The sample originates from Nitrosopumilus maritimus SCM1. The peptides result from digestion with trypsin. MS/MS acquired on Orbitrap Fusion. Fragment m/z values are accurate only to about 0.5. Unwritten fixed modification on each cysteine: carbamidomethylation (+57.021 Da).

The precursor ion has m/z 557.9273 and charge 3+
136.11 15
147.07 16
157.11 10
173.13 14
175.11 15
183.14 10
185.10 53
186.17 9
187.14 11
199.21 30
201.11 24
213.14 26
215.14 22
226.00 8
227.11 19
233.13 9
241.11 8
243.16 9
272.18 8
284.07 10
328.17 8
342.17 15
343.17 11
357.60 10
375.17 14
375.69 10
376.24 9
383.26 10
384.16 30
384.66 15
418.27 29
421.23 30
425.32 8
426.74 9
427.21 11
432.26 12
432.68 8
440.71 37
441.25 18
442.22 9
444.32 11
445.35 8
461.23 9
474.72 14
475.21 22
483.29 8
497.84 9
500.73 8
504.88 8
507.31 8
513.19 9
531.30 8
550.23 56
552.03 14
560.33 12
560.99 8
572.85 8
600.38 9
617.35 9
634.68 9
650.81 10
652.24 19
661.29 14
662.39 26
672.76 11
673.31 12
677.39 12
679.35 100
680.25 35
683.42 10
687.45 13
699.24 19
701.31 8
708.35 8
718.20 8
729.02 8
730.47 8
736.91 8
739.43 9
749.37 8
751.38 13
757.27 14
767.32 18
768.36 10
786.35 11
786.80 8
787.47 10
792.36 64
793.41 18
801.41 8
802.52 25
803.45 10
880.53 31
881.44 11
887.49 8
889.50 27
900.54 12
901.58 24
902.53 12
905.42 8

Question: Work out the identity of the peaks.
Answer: 175.11 = y_1, 421.23 = y_3, 550.23 = y_4, 679.35 = y_5, 792.36 = y_6, 905.42 = y_7, 652.24 = b_5, 767.32 = b_6, 384.16 = b_6^2, 880.53 = b_7, 440.71 = b_7^2, 157.11 = y_1-H2O, 272.18 = y_2-H2O, 661.29 = y_5-H2O, 680.25 = y_5+i, 768.36 = b_6+i, 793.41 = y_6+i, 881.44 = b_7+i

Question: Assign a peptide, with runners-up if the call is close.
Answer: {"HKEEQDLLEEMDR": "99%"}

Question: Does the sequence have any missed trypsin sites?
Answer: The missed-cleavage count is 1, with no cut after K2.

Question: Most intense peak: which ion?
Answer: The m/z 679.35 peak is y_5, meaning the last 5 residues (EEMDR), charge 1+.

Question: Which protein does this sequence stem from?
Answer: Signal recognition particle 54 kDa protein (srp54, A9A214), residues 193 to 205.